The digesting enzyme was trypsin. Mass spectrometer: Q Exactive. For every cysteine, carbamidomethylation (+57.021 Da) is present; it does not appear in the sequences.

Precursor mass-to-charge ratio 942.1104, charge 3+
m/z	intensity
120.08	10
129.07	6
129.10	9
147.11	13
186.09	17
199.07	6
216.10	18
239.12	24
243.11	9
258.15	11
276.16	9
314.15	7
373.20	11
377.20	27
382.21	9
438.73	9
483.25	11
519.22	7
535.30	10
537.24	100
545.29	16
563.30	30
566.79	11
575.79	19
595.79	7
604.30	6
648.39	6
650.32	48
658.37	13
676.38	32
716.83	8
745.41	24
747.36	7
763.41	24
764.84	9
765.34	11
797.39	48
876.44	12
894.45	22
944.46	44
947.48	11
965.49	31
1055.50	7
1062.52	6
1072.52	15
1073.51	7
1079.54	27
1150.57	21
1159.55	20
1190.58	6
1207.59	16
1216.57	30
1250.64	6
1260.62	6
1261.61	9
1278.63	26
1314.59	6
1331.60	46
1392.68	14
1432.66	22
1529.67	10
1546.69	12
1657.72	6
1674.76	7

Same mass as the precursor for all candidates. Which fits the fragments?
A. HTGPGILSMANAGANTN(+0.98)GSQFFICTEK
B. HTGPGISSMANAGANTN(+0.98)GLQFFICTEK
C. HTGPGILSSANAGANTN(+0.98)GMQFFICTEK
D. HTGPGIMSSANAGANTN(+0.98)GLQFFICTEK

The answer is A, HTGPGILSMANAGANTN(+0.98)GSQFFICTEK.

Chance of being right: 0.99
Peak assignments: 120.08 F immonium, 129.07 int AG, 129.10 y1-H2O, 147.11 y1, 186.09 int AN, 216.10 int NT, 239.12 b2, 243.11 int NAG, 258.15 y2-H2O, 276.16 y2, 314.15 int ANAG, 373.20 b8-H2O++, 377.20 y3, 382.21 b8++, 438.73 b9-H2O++, 483.25 b10++, 519.22 y4-H2O, 535.30 a6, 537.24 y4, 545.29 b6-H2O, 563.30 b6, 566.79 b12-H2O++, 575.79 b12++, 595.79 b13-NH3++, 604.30 b13++, 648.39 a7, 650.32 y5, 658.37 b7-H2O, 676.38 b7, 716.83 y12++, 745.41 b8-H2O, 747.36 b16++, 763.41 b8, 764.84 y13-H2O++, 765.34 y13-NH3++, 797.39 y6, 876.44 b9-H2O, 894.45 b9, 944.46 y7, 947.48 b10-H2O, 965.49 b10, 1055.50 y8-NH3, 1072.52 y8, 1079.54 b11, 1150.57 b12, 1159.55 y9, 1190.58 b13-NH3, 1207.59 b13, 1216.57 y10, 1250.64 a14, 1260.62 b14-H2O, 1261.61 b14-NH3, 1278.63 b14, 1331.60 y11, 1392.68 b15, 1432.66 y12, 1529.67 y13-NH3, 1546.69 y13, 1657.72 y15-NH3, 1674.76 y15